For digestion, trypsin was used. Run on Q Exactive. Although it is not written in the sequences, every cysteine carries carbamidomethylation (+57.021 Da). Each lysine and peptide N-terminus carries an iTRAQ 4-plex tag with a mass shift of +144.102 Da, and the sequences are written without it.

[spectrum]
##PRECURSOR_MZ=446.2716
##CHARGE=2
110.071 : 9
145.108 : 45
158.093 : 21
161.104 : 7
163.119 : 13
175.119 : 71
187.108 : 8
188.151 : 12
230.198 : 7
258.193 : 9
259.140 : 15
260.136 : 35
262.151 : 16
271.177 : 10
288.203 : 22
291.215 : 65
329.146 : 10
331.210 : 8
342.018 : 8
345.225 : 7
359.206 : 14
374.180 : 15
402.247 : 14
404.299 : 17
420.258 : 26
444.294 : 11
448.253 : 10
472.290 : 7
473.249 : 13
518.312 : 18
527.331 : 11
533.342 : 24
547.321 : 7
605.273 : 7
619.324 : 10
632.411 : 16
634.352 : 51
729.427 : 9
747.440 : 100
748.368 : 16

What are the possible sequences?
- LSVTATR, firm, 98%

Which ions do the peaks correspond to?
175.119: y1 | 448.253: y4 | 547.321: y5 | 634.352: y6 | 258.193: b1 | 345.225: b2 | 444.294: b3 | 158.093: y1-NH3 | 259.140: y2-NH3 | 527.331: b4-H2O | 230.198: a1 | 145.108: tag ion

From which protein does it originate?
Cation channel sperm-associated protein subunit gamma 1 (Catsperg1, E9Q355), residues 803 to 809; number of other genes with the same peptide: 1.